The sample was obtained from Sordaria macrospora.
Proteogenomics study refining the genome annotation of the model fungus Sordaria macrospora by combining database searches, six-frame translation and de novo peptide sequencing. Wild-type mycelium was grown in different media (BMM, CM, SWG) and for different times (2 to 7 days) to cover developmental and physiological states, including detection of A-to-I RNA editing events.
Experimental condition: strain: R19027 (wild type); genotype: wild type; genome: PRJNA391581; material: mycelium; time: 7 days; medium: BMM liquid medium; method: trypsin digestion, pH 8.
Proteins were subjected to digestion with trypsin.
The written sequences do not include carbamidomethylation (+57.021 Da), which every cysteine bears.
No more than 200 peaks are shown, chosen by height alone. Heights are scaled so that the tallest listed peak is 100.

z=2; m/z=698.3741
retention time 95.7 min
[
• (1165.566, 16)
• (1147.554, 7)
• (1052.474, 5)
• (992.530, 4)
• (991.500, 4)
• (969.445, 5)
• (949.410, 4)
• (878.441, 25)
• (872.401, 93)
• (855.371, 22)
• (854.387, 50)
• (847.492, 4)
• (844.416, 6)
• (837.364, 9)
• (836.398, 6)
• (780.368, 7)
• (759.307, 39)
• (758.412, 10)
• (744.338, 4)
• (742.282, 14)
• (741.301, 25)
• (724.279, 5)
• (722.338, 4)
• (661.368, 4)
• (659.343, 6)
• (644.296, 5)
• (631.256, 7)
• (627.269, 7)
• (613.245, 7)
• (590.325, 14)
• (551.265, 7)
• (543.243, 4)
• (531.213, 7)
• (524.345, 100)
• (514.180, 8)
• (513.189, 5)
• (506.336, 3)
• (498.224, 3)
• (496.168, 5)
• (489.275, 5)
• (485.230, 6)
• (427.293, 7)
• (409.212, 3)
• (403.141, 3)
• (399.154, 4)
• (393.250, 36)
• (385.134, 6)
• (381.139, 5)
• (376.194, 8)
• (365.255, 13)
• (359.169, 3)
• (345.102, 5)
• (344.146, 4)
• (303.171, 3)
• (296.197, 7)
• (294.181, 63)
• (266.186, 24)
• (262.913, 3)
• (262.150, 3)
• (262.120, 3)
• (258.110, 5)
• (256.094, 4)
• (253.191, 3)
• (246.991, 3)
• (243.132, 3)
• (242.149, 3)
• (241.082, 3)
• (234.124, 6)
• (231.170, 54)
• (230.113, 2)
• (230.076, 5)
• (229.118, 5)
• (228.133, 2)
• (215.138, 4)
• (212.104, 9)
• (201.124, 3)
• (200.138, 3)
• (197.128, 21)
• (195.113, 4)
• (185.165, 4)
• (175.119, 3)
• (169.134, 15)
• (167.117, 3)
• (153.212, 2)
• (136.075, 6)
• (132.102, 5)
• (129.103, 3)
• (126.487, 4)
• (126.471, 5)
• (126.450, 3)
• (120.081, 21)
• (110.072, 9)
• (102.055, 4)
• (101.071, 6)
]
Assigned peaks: 524.345: y5; 872.401: b8; 294.181: int. PPV; 231.170: y2; 854.387: b8-H2O; 759.307: b7; 393.250: int. PPVV; 741.301: b7-H2O; 855.371: b8-NH3; 197.128: int. PV; 1165.566: b11; 169.134: int. PV-CO; 742.282: b7-NH3; 514.180: b5-NH3; 427.293: y4; 296.197: int. PVV; 1147.554: b11-H2O; 627.269: b6-NH3; 531.213: b5; 101.071: a1; 258.110: b2; 513.189: b5-H2O; 969.445: b9; 132.102: y1; 644.296: b6; 229.118: int. DL; 102.055: imm E; 344.146: int. DLD; 195.113: int. PP; 399.154: b4-NH3; 201.124: int. DL-CO; 167.117: int. PP-CO; 241.082: b2-NH3; 230.113: a2
Suggested sequence: QEGTDLDLPPVVL 0.99
Formula: C62H102N14O22; Calculated monoisotopic mass: 1394.7293 Da; Precursor mass error: +3.1 ppm; Explained intensity: 65%; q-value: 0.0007; Source protein: Peptidase M20 dimerisation domain-containing protein (SMACR_06937, A0A8S8ZS56); Residues: 125-137; Organism: Sordaria macrospora; Neutral mass: 1394.734 Da; Specificity: one end was not made by the enzyme